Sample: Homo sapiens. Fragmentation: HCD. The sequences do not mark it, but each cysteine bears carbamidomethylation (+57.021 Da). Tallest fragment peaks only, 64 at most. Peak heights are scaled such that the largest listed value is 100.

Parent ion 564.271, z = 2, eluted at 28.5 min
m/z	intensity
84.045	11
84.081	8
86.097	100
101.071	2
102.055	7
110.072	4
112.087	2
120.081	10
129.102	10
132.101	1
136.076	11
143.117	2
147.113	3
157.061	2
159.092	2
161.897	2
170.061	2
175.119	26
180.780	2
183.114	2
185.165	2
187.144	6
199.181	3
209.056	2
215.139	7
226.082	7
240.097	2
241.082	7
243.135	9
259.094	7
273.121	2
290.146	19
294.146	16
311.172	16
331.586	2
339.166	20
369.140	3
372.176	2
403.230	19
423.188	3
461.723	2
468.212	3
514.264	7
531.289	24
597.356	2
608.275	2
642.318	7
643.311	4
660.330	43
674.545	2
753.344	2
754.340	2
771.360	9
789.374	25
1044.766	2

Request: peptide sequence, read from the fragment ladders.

The 2+ precursor ion, m/z 564.271, has neutral mass 1126.527 Da.

Take water plus a proton (19.018) as the start and read the y series from the C-terminus:
y1 175.119: +156.101 = R
y2 290.146: +115.027 = D
y3 403.230: +113.084 = L/I
y4 531.289: +128.059 = Q
y5 660.330: +129.041 = E
y6 789.374: +129.044 = E
MH+ minus the last y ion: 338.16 = unidentified residues

From the N-terminus, the b series, with one proton (1.007) as its origin:
b? 226.082: +225.075 = unidentified residues
b? 339.166: +113.084 = L/I
b? 468.212: +129.046 = E

So far the sequence reads {225.075}LEEQLDR, with masses in place of the unread parts. Any L could be I.

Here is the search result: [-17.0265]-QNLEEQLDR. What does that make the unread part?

225.075: [-17.0265]-QN, 225.075 by calculation
Total: 1126.525 Da calculated, 1126.527 Da from the precursor.

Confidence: almost certain
Fragment assignments: L/I immonium at 86.097, y5 at 660.330, y1 at 175.119, y6 at 789.374, y4 at 531.289, b3 at 339.166, y3 at 403.230, y2 at 290.146, a3 at 311.172, a1 at 84.045, int(LE) at 243.135, y6-H2O at 771.360, int(EE) at 259.094, y4-NH3 at 514.264, E immonium at 102.055, int(EE-H2O) at 241.082, y5-H2O at 642.318, b2 at 226.082, int(LE-CO) at 215.139, y5-NH3 at 643.311, b4 at 468.212, b2-NH3 at 209.056, R-NH3 immonium at 112.087, Q immonium at 101.071, y2-NH3 at 273.121, int(LEE) at 372.176